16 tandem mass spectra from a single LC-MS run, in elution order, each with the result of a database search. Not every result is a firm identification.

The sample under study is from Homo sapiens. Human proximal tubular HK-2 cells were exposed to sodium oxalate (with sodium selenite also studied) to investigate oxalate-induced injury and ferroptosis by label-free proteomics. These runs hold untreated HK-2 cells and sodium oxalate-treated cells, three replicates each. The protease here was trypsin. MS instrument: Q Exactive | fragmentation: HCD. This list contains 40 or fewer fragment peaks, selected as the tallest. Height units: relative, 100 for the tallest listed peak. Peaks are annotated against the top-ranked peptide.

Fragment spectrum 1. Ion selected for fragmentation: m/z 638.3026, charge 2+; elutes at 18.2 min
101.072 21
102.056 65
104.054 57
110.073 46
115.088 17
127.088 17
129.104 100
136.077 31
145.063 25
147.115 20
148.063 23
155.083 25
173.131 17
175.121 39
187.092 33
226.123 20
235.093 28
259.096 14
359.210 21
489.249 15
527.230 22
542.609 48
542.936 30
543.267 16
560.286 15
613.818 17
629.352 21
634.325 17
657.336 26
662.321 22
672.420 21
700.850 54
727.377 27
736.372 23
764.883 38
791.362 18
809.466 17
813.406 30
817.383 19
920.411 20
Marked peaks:
175.121 y1 +R
489.249 y4 +ANE
560.286 y5 +A
817.383 y7 +QE
102.056 a1
101.072 immonium Q
Best match: ESLEQEAANER
Estimated confidence: 55%

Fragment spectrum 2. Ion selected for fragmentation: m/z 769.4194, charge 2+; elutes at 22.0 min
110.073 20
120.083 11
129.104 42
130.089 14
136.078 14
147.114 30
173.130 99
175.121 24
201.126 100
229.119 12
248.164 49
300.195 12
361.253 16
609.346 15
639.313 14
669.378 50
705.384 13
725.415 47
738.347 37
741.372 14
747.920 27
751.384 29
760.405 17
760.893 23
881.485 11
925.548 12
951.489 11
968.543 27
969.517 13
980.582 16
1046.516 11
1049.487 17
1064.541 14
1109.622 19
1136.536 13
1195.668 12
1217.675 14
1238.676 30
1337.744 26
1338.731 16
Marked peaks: none made
Best match: no reliable match

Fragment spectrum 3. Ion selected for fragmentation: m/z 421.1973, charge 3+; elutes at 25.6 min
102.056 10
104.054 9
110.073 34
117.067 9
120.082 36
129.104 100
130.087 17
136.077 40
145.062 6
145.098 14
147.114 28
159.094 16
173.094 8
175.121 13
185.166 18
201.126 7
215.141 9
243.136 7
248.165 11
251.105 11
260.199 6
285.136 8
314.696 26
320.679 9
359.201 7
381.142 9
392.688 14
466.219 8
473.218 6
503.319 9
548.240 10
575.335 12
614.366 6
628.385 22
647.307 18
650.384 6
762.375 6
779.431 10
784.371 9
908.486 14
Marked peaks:
175.121 y1 +R
548.240 y4 +EED
647.307 y5 +V
784.371 y6 +H
392.688 y6++
466.219 y7++ +F
145.062 b2 +SG
117.067 a2
102.056 immonium E
110.073 immonium H
120.082 immonium F
159.094 immonium W
Best match: SGWFHVEEDR
Estimated confidence: 99%
Mods: none | Formula: C56H76N16O18 | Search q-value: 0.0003 | Organism: Homo sapiens

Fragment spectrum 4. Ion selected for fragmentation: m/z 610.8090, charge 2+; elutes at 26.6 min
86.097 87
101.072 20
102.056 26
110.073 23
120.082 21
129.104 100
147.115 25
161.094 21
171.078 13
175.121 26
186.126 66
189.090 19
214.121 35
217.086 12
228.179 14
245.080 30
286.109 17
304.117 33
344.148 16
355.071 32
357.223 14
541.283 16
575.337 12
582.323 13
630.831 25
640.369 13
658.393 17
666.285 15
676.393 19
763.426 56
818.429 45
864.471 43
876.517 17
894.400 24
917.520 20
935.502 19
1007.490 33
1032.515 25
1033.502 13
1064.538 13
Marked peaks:
175.121 y1 +R
658.393 y5
818.429 y6 +C(cam)
1032.515 y8 +DV
189.090 b2 +ST
304.117 b3 +D
171.078 b2-H2O
286.109 b3-H2O
161.094 a2
86.097 immonium L/I
101.072 immonium Q
102.056 immonium E
Best match: STDVC(cam)EQILR
Estimated confidence: 99%
Mods: carbamidomethylation on C5 | Formula: C49H85N15O19S | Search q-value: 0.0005 | Organism: Homo sapiens

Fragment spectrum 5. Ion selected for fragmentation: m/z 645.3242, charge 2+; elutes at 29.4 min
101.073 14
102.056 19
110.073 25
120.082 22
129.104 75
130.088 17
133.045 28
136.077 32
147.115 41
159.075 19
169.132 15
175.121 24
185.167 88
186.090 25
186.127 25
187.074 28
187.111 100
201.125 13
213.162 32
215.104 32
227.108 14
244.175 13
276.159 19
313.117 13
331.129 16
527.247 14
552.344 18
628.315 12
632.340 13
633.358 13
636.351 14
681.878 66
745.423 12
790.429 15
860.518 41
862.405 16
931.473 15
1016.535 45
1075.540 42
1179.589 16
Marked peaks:
147.115 y1 +K
276.159 y2 +E
632.340 y5 +QDL
745.423 y6 +I
931.473 y8 +AD
1075.540 y10 +GS
215.104 b2 +DV
129.104 y1-H2O
130.088 y1-NH3
187.111 a2
331.129 GSAD internal
101.073 immonium Q
102.056 immonium E
Best match: DVGSADIQDLEK
Estimated confidence: 90%
Mods: none | Formula: C53H88N14O23 | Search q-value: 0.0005 | Organism: Homo sapiens

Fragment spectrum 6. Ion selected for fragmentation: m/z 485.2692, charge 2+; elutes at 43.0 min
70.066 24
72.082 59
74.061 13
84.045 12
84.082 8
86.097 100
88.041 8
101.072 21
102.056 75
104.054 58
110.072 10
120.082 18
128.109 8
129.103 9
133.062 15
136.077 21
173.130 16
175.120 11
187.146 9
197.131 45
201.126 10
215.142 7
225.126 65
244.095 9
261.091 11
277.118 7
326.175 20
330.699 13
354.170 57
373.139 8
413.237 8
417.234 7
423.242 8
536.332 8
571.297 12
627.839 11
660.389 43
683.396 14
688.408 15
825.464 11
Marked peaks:
175.120 y1 +R
423.242 y3 +TF
683.396 y5 +FL
74.061 a1
84.045 immonium Q-NH3
86.097 immonium L/I
101.072 immonium Q
120.082 immonium F
Best match: TGQFLTFR
Estimated confidence: 30%

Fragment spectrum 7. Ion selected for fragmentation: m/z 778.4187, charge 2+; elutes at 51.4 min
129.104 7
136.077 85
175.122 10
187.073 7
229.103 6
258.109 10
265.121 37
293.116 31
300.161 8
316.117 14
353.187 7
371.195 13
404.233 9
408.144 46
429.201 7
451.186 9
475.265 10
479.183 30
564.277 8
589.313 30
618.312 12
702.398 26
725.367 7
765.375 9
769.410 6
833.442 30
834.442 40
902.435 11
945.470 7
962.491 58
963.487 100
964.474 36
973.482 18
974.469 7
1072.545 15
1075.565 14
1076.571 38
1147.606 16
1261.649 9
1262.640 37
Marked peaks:
175.122 y1 +R
618.312 y5
765.375 y6 +F
902.435 y7 +H
973.482 y8 +A
1072.545 y9 +V
258.109 b2 +EQ
371.195 b3 +L
353.187 b3-H2O
769.410 precursor-H2O++
Best match: EQLIVAHFPMQSR
Estimated confidence: 90%
Mods: none | Formula: C69H110N20O19S | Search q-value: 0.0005 | Organism: Homo sapiens

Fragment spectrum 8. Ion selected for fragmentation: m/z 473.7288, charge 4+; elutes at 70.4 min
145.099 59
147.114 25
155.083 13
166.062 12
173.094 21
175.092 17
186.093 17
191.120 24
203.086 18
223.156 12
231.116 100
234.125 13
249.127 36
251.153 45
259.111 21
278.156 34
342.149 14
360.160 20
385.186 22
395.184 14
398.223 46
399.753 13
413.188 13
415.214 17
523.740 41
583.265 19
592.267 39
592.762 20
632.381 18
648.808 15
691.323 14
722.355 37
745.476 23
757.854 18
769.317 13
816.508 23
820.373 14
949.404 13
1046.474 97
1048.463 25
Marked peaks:
147.114 y1 +K
278.156 y2 +M
415.214 y3 +H
691.323 y5 +FE
231.116 y5+++
820.373 y6 +E
949.404 y7 +E
1046.474 y8 +P
523.740 y8++
592.267 y9++ +H
395.184 y9+++
648.808 y10++ +L
722.355 y11++ +F
757.854 y12++ +A
583.265 y9-H2O++
259.111 b2-H2O
360.160 b3-H2O
249.127 a2
145.099 TA-CO internal
155.083 TA-H2O internal
173.094 TA internal
223.156 LH-CO internal
251.153 LH internal
398.223 FLH internal
769.317 PEEFEH internal
Best match: EFTAFLHPEEFEHMK
Estimated confidence: 99%
Mods: none | Formula: C88H122N20O25S | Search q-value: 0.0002 | Organism: Homo sapiens

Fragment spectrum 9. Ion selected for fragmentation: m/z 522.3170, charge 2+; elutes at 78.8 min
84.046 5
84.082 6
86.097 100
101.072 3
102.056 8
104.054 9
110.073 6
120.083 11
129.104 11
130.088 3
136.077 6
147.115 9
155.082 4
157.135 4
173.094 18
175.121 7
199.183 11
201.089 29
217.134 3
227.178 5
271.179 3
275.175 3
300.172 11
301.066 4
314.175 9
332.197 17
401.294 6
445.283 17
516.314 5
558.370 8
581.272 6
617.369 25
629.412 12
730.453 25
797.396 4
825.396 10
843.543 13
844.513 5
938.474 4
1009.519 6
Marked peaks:
175.121 y1 +R
401.294 y3 +LL
516.314 y4 +D
617.369 y5 +T
730.453 y6 +I
843.543 y7 +I
201.089 b2 +AE
314.175 b3 +I
271.179 y2-NH3
173.094 a2
199.183 II-CO internal
227.178 II internal
84.046 immonium E-H2O
86.097 immonium L/I
102.056 immonium E
Best match: AEIITDLLR
Estimated confidence: 99%
Mods: none | Formula: C46H82N12O15 | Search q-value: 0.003 | Organism: Homo sapiens

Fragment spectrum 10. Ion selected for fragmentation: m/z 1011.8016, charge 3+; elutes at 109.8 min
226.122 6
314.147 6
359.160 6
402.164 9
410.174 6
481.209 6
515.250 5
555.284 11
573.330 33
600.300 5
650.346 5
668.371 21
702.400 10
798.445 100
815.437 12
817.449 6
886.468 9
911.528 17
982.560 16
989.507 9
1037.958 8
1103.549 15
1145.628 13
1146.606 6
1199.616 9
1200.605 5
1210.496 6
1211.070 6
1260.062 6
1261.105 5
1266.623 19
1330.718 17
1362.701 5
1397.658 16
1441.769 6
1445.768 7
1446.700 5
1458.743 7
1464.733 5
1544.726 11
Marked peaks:
702.400 y6
1037.958 y18++
1260.062 y22++
402.164 b5
515.250 b6 +I
Best match: SGDAAIVDMVPGKPMC(cam)VESFSDYPPLGR, carrying a calcium ion in place of two protons (+37.947 Da) at an undetermined site
Estimated confidence: 40%

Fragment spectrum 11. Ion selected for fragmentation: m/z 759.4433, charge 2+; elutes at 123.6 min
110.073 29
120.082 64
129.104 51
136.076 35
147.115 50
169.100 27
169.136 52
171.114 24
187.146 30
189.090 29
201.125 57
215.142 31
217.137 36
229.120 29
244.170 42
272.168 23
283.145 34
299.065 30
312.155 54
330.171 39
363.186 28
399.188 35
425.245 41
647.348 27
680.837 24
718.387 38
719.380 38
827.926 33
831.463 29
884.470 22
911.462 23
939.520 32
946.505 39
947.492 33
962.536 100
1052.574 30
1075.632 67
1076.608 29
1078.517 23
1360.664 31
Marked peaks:
147.115 y1 +K
962.536 y9
1075.632 y10 +L
229.120 b2 +EV
330.171 b3 +T
129.104 y1-H2O
718.387 y6-NH3
831.463 y7-NH3
312.155 b3-H2O
425.245 b4-H2O
201.125 a2
120.082 immonium F
Best match: EVTILGGLNEFVVK
Estimated confidence: 90%
Mods: none | Formula: C70H116N16O21 | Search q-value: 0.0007 | Organism: Homo sapiens

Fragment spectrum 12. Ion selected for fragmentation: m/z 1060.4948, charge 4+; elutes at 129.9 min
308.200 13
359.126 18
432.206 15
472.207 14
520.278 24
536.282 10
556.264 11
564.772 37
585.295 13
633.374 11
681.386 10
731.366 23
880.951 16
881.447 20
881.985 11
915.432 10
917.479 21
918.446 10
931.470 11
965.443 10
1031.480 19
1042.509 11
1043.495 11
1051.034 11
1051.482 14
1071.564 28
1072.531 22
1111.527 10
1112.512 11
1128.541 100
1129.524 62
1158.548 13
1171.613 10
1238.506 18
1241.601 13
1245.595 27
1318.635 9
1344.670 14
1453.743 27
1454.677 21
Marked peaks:
432.206 y3 +C(cam)PR
731.366 y5 +WL
1031.480 y8 +NGE
1128.541 y9 +P
564.772 y9++
1241.601 y10 +I
880.951 y15++
359.126 b4
472.207 b5 +L
585.295 b6 +L
1238.506 b21++
1111.527 y9-NH3
556.264 y9-NH3++
308.200 PPL internal
520.278 PPLPD internal
881.447 y15++ isotope
Best match: DGGELLC(cam)C(cam)DAC(cam)ISSYHIHC(cam)LNPPLPDIPNGEWLC(cam)PR with an M+3 precursor
Estimated confidence: 90%
Mods: carbamidomethylation on C7, carbamidomethylation on C8, carbamidomethylation on C11, carbamidomethylation on C19 and carbamidomethylation on C34 | Formula: C181H275N51O57S5 | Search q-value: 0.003 | Organism: Homo sapiens

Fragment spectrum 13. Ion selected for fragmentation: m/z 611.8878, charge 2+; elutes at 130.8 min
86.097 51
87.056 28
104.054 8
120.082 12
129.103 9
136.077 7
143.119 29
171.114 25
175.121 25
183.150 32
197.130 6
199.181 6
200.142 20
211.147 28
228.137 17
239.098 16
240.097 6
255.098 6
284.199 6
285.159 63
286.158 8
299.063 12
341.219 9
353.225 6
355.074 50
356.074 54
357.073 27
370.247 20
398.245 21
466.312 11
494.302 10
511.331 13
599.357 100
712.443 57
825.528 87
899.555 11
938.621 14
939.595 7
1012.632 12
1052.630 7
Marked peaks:
175.121 y1 +R
599.357 y5
712.443 y6 +I
825.528 y7 +L
938.621 y8 +I
171.114 b2 +GL
285.159 b3 +N
398.245 b4 +I
511.331 b5 +L
494.302 b5-NH3
143.119 a2
370.247 a4
183.150 IP-CO internal
197.130 PV internal
200.142 LN-CO internal
211.147 IP internal
228.137 LN internal
86.097 immonium L/I
87.056 immonium N
Best match: GLNILIPVLDR
Estimated confidence: 99%
Mods: none | Formula: C56H99N15O15 | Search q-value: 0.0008 | Organism: Homo sapiens

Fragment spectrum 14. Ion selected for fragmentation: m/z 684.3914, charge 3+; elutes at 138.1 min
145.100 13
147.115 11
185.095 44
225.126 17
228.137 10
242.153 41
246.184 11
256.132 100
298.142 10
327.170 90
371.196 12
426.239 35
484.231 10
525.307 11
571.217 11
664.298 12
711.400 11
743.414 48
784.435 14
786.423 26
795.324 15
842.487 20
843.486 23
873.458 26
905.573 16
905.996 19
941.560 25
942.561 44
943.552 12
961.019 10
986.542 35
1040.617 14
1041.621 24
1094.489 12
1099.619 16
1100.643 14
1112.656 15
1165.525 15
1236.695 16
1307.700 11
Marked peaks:
147.115 y1 +K
246.184 y2 +V
786.423 y7
873.458 y8 +S
986.542 y9 +L
1099.619 y10 +I
1236.695 y11 +H
242.153 b2 +LQ
371.196 b3 +E
961.019 y17-NH3++
225.126 b2-NH3
Best match: LQELFLAHILSPWGAEVK
Estimated confidence: 99%
Mods: none | Formula: C98H151N23O25 | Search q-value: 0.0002 | Organism: Homo sapiens

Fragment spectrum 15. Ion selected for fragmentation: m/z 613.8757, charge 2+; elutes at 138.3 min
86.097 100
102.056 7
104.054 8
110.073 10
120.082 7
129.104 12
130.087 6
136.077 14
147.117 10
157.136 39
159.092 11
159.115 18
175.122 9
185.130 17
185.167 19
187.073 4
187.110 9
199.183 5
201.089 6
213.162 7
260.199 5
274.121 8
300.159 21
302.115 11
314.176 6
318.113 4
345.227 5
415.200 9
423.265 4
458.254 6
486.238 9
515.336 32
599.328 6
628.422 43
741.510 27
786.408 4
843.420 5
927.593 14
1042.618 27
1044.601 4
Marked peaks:
175.122 y1 +R
345.227 y3 +AV
515.336 y5 +GL
628.422 y6 +L
741.510 y7 +L
927.593 y8 +W
1042.618 y9 +D
185.130 b2 +AI
300.159 b3 +D
486.238 b4 +W
599.328 b5 +L
157.136 a2
274.121 DW-CO internal
302.115 DW internal
415.200 IDW internal
86.097 immonium L/I
159.092 immonium W
Best match: AIDWLLGLAVR
Estimated confidence: 99%
Mods: none | Formula: C58H95N15O14 | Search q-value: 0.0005 | Organism: Homo sapiens

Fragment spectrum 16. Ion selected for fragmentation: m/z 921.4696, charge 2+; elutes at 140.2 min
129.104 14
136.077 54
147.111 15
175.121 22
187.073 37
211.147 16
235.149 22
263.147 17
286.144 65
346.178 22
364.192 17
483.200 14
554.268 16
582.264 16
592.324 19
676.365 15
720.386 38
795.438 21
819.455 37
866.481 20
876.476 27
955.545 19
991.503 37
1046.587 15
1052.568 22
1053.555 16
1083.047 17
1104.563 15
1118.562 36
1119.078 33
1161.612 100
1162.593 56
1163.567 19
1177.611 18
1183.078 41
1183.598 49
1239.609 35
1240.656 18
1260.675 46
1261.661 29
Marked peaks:
175.121 y1 +R
676.365 y5
876.476 y7 +SI
991.503 y8 +D
1161.612 y10 +GI
1260.675 y11 +V
582.264 b5
1261.661 b12-H2O
554.268 a5
286.144 GID internal
136.077 immonium Y
Best match: VDFGYVGIDSILEQMR
Estimated confidence: 90%
Mods: none | Formula: C82H128N20O26S | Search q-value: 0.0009 | Organism: Homo sapiens